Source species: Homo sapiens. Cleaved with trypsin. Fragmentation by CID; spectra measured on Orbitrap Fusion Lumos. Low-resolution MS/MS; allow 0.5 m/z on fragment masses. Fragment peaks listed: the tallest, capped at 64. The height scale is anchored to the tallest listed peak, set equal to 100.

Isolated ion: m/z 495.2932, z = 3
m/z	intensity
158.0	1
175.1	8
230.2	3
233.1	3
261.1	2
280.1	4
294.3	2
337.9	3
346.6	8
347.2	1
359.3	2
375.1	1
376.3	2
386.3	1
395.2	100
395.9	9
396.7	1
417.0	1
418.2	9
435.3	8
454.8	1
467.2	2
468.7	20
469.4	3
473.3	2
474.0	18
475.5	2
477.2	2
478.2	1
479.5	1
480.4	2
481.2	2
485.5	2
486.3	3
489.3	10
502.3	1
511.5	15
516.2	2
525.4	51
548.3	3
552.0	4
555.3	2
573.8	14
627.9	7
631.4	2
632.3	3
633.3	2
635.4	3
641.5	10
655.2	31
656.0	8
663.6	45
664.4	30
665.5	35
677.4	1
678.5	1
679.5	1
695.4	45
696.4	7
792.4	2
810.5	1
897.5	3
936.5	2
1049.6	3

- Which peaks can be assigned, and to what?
  y1: 175.1
b1 2+: 294.3
b2 2+: 337.9
b3 2+: 395.2
y3-NH3: 418.2
y3: 435.3
b4 2+: 468.7
parent-H2O 3+: 489.3
b5 2+: 525.4
y4: 548.3
b6 2+: 573.8
b7 2+: 655.2
y5: 695.4
y5 isotope: 696.4
y7: 897.5
b5: 1049.6

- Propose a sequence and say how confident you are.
  * (+229.16)-K(+229.16)SDFIPYR	0.99

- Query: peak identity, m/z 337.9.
  Assignment for m/z 337.9: b2 2+, i.e. the first 2 residues (KS), charge 2+.

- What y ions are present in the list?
  y1, y3, y4, y5 and y7.